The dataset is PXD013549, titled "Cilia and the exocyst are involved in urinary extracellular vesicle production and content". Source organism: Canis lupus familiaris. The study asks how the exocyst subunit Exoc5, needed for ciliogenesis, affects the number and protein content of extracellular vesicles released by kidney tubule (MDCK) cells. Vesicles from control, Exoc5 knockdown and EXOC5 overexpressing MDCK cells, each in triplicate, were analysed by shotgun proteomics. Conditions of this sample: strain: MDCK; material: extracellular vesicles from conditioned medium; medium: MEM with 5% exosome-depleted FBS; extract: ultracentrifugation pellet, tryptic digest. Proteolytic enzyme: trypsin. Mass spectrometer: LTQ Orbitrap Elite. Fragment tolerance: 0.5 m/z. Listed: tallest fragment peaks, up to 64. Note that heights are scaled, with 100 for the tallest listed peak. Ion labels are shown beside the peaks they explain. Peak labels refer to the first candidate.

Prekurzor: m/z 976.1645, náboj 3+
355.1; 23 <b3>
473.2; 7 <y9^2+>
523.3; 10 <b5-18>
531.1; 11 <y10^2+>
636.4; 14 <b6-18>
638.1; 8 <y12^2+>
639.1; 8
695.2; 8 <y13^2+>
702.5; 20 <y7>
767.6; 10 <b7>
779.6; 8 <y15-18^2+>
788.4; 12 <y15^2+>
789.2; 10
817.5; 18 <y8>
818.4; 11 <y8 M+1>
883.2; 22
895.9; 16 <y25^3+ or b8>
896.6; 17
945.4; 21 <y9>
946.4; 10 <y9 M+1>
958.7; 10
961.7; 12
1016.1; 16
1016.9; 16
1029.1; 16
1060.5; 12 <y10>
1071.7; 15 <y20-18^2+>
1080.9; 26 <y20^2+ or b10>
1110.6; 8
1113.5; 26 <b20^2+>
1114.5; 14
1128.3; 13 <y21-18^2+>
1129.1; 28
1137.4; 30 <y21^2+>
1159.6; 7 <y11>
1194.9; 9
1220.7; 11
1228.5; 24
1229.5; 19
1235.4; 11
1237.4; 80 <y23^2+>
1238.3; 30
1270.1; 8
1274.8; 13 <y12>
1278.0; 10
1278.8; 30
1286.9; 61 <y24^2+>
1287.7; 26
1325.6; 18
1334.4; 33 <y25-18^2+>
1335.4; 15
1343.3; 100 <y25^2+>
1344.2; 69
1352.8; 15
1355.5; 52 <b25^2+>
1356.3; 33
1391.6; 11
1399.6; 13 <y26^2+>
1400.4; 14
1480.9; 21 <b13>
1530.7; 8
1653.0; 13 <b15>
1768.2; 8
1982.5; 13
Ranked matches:
* [Carbamidomethyl]-AILVSLLQANRDEGDDVDKDLAGQDAK: good, 85%
Share of listed intensity explained: 56%; Bond coverage: 16 of 26